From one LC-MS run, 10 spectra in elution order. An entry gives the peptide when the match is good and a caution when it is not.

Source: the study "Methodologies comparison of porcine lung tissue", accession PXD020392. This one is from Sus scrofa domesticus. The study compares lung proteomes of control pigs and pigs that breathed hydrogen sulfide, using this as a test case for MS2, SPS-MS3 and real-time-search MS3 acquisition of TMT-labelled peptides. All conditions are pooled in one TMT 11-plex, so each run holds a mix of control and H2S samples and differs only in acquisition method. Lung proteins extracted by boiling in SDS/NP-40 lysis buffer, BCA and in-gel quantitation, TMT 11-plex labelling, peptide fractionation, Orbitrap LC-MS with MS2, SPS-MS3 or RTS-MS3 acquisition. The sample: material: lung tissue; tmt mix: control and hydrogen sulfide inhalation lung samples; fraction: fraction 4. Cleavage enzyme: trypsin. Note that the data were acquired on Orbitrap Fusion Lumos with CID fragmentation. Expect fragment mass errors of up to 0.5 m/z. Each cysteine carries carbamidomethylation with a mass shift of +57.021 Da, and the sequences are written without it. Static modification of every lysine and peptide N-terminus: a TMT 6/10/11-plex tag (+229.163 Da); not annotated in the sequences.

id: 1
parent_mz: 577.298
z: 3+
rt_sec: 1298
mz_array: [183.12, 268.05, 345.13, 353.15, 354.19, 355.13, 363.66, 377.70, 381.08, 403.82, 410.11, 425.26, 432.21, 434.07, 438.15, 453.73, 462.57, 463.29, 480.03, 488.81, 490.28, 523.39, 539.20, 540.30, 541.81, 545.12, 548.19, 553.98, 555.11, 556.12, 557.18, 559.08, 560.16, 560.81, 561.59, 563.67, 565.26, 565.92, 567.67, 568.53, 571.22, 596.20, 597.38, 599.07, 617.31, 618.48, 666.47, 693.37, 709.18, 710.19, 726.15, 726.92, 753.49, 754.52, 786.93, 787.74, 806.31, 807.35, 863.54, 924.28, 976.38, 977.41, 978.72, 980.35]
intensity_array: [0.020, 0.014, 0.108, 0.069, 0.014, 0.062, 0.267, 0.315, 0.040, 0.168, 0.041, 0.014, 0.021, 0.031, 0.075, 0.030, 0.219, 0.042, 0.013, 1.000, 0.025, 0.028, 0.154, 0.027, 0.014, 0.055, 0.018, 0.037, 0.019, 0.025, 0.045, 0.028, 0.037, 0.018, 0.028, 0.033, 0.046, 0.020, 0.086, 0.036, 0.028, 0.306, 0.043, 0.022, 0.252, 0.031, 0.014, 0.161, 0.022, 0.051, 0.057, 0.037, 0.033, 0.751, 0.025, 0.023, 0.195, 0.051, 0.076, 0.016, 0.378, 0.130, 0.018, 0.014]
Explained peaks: y10++ (488.81); b6 (754.52); y10 (976.38); b6++ (377.70); y6 (596.20); b5 (617.31); b8++ or y15+++ (462.57); y8 (806.31); y8++ (403.82); y15++ (693.37); y5 (539.20); y10 isotope (977.41); b1 (345.13); b10++ (567.67); y9 (863.54); y8 isotope (807.35); y11++ (557.18); y6 isotope (597.38); b4 (560.16); b5 isotope (618.48); y5 isotope (540.30); y7 (709.18); y9++ (432.21)
Peptide call: DGASGHP(+15.99)GPIGPP(+15.99)GPR
Probability: 0.70

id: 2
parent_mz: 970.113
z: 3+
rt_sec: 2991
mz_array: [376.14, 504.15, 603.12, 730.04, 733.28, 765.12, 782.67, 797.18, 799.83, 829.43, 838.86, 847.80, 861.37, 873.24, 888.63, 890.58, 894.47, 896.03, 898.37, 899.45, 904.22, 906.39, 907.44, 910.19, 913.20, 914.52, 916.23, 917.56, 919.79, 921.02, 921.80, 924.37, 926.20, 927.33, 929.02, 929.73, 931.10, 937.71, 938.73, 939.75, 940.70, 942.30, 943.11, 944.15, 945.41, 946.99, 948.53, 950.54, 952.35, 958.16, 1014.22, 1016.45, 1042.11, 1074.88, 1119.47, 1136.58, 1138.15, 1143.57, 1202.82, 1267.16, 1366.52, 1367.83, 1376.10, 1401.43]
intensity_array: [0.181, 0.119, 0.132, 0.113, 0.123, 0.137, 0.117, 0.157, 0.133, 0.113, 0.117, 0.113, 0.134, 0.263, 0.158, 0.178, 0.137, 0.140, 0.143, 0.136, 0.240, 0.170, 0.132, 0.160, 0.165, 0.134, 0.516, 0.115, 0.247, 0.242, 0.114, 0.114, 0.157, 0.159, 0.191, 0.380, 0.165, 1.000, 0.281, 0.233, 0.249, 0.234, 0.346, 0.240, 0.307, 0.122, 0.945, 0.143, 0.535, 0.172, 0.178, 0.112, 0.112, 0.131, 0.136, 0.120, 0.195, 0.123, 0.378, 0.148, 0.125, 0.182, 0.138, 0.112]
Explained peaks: b18++ (1202.82); b6 (943.11); b6 isotope (944.15); y1 (376.14); b7 (1014.22); b6-NH3 (926.20); b5-H2O (797.18); y7 (1119.47); y5 (861.37); y2 (504.15); b10 (1401.43)
Peptide call: EVLEDQAEEEEEEEENNEQK selected as M+1
Probability: 0.80

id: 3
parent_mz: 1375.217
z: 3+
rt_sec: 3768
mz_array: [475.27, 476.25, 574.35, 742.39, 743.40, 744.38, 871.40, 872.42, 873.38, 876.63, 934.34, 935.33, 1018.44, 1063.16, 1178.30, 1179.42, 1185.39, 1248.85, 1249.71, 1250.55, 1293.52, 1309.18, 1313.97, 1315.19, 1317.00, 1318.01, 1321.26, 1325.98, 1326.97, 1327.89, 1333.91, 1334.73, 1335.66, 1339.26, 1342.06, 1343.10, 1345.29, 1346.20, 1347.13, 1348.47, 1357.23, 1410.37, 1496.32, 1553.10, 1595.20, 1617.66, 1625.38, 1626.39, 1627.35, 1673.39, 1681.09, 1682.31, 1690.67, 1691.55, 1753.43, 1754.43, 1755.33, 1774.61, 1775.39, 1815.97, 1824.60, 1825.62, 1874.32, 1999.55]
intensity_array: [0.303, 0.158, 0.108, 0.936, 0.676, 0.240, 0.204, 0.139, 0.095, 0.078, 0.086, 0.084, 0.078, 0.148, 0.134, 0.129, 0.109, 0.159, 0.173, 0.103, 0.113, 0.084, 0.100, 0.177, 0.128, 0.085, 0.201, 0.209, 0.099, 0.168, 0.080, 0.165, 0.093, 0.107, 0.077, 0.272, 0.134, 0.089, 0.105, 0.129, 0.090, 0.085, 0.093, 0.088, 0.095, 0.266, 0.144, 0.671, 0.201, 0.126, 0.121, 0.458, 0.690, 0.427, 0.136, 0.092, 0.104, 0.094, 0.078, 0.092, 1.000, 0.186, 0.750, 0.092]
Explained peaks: y29++ (1824.60); y5 (742.39); y2 (475.27); y6 (871.40); b20++ (1315.19); y19++ or y9 (1248.85); b25++ (1625.38); y6 isotope (872.42); b13 (1753.43); b8 (1178.30); b26-H2O++ (1681.09); b9 (1293.52); y3 (574.35); y20++ (1313.97); b28++ (1774.61); b13 isotope (1754.43); y21++ (1357.23); b6 (934.34); y7 (1018.44)
Peptide call: EDSDEEDEDDSEEDEEDEEEDEDDFEPAVVK selected as M+3
Probability: 0.90

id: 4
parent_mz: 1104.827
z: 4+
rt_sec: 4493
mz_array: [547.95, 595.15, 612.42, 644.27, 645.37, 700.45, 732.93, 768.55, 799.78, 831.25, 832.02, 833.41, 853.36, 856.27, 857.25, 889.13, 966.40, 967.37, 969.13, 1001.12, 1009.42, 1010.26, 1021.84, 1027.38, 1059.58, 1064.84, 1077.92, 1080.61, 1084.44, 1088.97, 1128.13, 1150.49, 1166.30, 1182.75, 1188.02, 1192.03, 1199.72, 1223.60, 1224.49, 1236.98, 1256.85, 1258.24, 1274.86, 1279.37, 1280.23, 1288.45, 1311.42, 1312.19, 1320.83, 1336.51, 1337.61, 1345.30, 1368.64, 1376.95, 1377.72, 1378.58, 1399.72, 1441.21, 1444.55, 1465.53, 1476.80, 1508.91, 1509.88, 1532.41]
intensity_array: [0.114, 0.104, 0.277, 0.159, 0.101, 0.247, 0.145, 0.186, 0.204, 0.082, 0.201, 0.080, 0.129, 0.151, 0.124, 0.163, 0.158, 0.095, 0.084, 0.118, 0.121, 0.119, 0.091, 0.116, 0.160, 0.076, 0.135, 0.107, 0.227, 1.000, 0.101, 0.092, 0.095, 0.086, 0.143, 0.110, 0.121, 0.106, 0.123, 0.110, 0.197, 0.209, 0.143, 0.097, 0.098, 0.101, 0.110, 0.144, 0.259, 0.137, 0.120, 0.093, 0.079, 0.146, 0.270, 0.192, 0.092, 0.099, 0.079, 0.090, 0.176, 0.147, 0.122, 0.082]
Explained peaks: b8++ (612.42); b21++ (1377.72); y11++ or y17-H2O+++ (700.45); b11++ (768.55); b13++ or y14++ (889.13); y6 (644.27); b6 (966.40); y8 (856.27); b23++ (1508.91); b10++ (732.93); b9 (1336.51); b5 (853.36); b18++ (1199.72); b9 isotope (1337.61); b7++ (547.95); b8 (1223.60); b3 (595.15); b6 isotope (967.37); y11 (1399.72); b17++ or y28+++ (1150.49); b21-H2O++ (1368.64); y26+++ (1064.84)
Peptide call: LHDEEIQELQAQIQEQHVQIDM(+15.99)DVSKPDLTAALR selected as M+1
Probability: 0.75
Alternative assignments: LHDEEIQELQAQIQEQHVQ(+0.98)IDM(+15.99)DVSKPDLTAALR [0.10]

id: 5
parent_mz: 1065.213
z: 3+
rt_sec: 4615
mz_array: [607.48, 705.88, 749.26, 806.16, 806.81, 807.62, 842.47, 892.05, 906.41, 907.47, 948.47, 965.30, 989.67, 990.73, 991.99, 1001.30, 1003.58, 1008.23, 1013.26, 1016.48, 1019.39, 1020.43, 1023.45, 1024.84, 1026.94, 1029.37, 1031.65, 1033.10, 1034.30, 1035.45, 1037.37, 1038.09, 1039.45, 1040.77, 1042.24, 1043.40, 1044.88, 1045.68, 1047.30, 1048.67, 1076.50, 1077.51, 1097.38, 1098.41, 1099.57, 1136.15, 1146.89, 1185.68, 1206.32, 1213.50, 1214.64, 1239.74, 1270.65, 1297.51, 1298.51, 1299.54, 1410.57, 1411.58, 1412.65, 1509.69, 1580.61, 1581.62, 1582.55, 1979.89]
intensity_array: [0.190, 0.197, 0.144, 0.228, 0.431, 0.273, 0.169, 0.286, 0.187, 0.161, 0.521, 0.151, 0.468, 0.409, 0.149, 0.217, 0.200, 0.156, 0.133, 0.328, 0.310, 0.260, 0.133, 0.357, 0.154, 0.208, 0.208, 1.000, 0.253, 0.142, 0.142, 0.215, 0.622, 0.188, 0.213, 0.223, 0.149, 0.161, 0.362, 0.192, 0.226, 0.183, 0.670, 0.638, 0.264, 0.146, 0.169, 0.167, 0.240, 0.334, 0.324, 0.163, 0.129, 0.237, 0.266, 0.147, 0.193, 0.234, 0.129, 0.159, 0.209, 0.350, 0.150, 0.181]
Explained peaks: y9 (1097.38); b18-H2O++ or b18-NH3++ (1039.45); b16++ (948.47); y18++ or b17-H2O++ (989.67); b13++ (806.81); b9 or b21++ (1213.50); b7 (1019.39); y16++ (892.05); y11 (1297.51); b8 (1076.50); y14 (1580.61); y12 (1410.57); b9++ (607.48); b6 (906.41); b8 isotope (1077.51); y13 (1509.69); y6-NH3 or b12++ (749.26)
Peptide call: EIAEAYLGHPVSN(+0.98)AVITVPAYFNDSQR selected as M+2
Probability: 0.30
Alternative assignments: EIAEAYLGHPVSNAVITVPAYFN(+0.98)DSQR selected as M+2 [0.30]; EIAEAYLGHPVSNAVITVPAYFNDSQ(+0.98)R selected as M+2 [0.05]

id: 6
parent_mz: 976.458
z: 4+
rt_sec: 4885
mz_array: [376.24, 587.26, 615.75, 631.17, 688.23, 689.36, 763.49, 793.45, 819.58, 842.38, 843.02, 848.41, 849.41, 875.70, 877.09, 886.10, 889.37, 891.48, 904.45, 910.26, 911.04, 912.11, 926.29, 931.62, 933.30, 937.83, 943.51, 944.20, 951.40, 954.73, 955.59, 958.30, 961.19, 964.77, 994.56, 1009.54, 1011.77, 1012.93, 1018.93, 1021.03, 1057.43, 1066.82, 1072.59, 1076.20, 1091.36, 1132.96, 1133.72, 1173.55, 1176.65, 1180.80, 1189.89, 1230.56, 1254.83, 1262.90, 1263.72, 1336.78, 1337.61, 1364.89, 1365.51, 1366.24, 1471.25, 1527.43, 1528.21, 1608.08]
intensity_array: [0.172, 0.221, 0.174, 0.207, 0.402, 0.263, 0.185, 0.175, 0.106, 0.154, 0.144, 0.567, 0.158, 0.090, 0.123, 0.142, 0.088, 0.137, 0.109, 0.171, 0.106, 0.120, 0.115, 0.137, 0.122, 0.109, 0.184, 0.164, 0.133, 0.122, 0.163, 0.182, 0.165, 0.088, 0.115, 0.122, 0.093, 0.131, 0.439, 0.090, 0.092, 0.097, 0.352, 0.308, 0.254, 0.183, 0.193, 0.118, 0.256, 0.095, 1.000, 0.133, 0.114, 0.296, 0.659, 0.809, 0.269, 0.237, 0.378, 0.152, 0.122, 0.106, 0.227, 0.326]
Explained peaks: b19++ (1189.89); b21++ (1336.78); y6 (848.41); y5 (688.23); b22++ (1365.51); b26++ (1608.08); b17++ or y8 (1076.20); b20++ (1262.90); b3 (587.26); y4 (631.17); b18++ (1132.96); y15++ (958.30); y10++ (615.75); y1 (376.24); y7 (961.19); y6 isotope (849.41); y10 (1230.56); b24++ (1471.25); y9 (1173.55); b16++ (994.56); b25++ (1527.43); b17-H2O++ (1066.82)
Peptide call: LFPDGLDQTDMHGDSEYNIM(+15.99)FGPDICGPGTK selected as M+1
Probability: 0.80

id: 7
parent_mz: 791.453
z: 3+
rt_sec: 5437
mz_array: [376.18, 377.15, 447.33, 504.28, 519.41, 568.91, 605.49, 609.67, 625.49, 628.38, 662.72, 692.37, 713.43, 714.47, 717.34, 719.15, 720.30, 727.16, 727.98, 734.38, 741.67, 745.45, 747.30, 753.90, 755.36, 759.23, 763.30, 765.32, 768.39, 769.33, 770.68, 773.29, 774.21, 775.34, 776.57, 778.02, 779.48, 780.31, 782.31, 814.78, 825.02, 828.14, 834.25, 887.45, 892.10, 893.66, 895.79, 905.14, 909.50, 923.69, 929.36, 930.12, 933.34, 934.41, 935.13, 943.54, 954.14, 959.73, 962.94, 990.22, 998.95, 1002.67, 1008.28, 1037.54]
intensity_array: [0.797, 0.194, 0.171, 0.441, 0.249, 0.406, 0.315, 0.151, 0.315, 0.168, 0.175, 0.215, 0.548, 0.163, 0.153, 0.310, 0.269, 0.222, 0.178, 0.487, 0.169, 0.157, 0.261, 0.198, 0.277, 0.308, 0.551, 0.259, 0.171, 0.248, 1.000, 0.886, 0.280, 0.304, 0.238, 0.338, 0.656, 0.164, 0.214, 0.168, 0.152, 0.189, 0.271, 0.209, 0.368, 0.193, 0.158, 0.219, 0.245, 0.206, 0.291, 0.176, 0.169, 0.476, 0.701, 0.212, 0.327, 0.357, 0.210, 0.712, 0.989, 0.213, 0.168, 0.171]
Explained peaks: b18++ (998.95); y1 (376.18); b5 (713.43); b10++ (568.91); b17-H2O++ (954.14); b11++ (625.49); b9++ (519.41); b7 (909.50); y1 isotope (377.15); b9 (1037.54); y2 (447.33); b5 isotope (714.47)
Peptide call: ISLGLPVGAVINCADNTAK selected as M+1
Probability: 0.80

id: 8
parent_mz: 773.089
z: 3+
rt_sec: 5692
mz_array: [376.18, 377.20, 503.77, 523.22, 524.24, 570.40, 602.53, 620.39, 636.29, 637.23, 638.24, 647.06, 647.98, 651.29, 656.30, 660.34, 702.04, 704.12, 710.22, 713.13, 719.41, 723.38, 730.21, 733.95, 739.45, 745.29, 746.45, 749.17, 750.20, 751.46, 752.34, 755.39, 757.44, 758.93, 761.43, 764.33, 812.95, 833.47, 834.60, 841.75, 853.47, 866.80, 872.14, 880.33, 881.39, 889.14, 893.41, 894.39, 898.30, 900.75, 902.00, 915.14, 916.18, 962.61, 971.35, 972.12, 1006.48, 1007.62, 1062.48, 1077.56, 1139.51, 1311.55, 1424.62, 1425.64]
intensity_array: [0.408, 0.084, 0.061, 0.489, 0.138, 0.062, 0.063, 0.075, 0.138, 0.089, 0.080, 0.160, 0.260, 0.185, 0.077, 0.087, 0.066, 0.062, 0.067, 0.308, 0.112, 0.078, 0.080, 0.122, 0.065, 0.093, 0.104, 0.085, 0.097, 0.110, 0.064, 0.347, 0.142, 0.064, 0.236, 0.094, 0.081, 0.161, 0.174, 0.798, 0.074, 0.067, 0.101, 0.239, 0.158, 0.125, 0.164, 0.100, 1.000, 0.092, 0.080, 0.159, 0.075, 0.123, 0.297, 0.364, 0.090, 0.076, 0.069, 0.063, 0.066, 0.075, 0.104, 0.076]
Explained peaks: b15++ (898.30); b14++ (841.75); y2 (523.22); y1 (376.18); b12++ (713.13); b16++ or y16++ (971.35); b6 (880.33); y5 (893.41); b6 isotope (881.39); y3 (636.29); y2 isotope (524.24); b15-H2O++ (889.14); b16-H2O++ or y16-NH3++ (962.61); y11++ (719.41); b12 (1424.62); y5 isotope (894.39); y6 (1006.48); b11++ (656.30); b12 isotope (1425.64); b11 (1311.55); b9 (1139.51); y7 (1077.56); b9++ (570.40); y6++ (503.77)
Peptide call: M(+15.99)AATFIGN(+0.98)STAIQELFK
Probability: 0.90

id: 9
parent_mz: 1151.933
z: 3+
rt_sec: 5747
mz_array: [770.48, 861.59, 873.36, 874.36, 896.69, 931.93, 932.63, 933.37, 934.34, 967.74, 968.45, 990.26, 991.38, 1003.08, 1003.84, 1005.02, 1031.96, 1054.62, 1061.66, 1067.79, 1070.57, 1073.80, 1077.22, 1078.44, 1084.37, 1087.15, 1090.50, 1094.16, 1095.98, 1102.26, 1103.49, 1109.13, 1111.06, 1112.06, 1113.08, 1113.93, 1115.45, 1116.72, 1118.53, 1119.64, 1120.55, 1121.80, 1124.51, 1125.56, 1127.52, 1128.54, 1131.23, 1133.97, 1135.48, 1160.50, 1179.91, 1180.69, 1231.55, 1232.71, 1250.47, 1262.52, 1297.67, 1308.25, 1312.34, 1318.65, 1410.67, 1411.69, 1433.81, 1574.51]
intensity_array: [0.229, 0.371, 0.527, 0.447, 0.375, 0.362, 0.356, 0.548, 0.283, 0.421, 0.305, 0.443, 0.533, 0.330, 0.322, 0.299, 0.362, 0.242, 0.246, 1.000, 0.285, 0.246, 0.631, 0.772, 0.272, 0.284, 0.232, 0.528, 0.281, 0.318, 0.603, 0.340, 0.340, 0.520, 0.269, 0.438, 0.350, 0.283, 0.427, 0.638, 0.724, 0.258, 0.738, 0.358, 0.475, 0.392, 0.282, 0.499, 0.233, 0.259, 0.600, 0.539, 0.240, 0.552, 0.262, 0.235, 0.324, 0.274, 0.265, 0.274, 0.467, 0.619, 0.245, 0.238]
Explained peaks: y27++ (1078.44); y13 (1077.22); y11 (933.37); b6 (873.36); b11 (1410.67); y12 (990.26); b18++ (967.74); b20++ (1031.96); b19++ (1003.08); b10 (1297.67); y11 isotope (934.34); y14-NH3 (1131.23); y28++ (1135.48)
Peptide call: SNLESIPLTLLPAAAAAAAGAATASGGEEGGGSAGGR selected as M+1
Probability: 0.55

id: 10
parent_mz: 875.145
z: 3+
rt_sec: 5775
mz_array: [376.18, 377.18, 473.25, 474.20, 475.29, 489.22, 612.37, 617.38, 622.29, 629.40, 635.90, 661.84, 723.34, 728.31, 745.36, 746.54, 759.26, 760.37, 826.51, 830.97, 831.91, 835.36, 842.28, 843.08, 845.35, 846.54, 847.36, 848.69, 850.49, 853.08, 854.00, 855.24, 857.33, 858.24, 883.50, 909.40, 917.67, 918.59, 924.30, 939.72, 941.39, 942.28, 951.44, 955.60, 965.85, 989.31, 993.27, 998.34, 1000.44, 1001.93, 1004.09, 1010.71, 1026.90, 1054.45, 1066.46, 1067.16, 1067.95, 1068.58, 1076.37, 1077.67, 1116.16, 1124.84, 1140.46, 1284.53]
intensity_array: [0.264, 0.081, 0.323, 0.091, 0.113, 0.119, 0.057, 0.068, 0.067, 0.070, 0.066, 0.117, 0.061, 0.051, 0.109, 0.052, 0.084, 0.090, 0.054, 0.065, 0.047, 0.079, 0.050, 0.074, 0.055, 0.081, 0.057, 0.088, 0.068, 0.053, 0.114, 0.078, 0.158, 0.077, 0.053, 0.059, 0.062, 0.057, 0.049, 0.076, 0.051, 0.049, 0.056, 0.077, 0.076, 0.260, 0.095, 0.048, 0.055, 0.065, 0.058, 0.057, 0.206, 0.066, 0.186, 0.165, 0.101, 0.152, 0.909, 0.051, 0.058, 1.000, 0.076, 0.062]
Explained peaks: y1 (376.18); y16++ (989.31); y2 (489.22); y4 (745.36); b5 (759.26); y1 isotope (377.18); y3 (617.38); b11++ (635.90); b8 (1000.44); y4 isotope (746.54); y4-NH3 (728.31)
Peptide call: DTVTISGPQAAMSEFLQQLK selected as M+1
Probability: 0.90